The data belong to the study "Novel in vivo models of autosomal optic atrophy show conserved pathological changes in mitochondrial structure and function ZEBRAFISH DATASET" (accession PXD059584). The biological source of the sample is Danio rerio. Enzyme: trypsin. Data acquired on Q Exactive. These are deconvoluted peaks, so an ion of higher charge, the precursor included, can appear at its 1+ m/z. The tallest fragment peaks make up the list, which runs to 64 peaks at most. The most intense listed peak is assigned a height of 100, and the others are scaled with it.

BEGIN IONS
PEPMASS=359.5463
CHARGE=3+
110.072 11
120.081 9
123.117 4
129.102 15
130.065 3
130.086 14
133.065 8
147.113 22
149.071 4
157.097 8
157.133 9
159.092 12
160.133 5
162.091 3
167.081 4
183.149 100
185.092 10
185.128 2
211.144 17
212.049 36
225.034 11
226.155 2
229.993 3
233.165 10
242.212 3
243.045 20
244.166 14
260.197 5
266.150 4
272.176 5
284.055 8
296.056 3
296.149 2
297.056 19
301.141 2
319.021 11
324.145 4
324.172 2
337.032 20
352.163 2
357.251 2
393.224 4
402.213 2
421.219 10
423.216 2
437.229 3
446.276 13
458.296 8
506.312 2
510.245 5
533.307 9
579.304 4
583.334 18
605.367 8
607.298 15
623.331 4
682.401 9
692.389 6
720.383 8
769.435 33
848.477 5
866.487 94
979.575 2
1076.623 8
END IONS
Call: PIPSVHWIK
Confidence in the match: confident
Modifications: none | Elemental formula: C53H81N13O11 | Monoisotopic mass: 1075.6179 Da | Error: -0.7 ppm | Backbone bonds with an ion: 8 of 8 | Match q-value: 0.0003 | Species: Danio rerio | Observed mass: 1075.617 Da | Stretches of unproven order: none
Fragment ions: 147.11 (y1); 260.20 (y2); 446.28 (y3); 583.33 (y4); 682.40 (y5); 769.44 (y6); 866.49 (y7); 979.58 (y8); 211.14 (b2); 129.10 (y1-18); 130.09 (y1-17); 848.48 (y7-18); 183.15 (a2); 1076.62 (p); 157.10 (internal PS-28); 167.08 (internal PS-18); 185.09 (internal PS); 296.15 (internal HW-28); 324.15 (internal HW); 421.22 (internal PSVH); 423.22 (internal VHW); 437.23 (internal HWI); 510.25 (internal SVHW); 607.30 (internal PSVHW); 720.38 (internal PSVHWI); 110.07 (imm. H); 159.09 (imm. W)